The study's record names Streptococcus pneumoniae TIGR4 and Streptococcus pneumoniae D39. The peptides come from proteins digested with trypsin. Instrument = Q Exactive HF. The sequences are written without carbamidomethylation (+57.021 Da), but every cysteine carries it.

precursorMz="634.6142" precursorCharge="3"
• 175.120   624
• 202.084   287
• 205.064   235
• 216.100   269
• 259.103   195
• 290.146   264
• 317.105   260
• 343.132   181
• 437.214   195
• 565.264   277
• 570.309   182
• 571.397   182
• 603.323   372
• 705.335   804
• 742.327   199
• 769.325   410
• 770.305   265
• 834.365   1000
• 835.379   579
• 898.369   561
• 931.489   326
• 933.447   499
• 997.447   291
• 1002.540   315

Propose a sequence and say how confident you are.
GM[Oxidation]ETELEVVEGM[Oxidation]QFDR, 99%

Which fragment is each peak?
y1: 175.120
b2: 205.064
y2: 290.146
y3: 437.214
y4: 565.264
y6-CH4SO: 705.335
b7-CH4SO: 742.327
y6: 769.325
y7: 898.369
y8-CH4SO: 933.447
y8: 997.447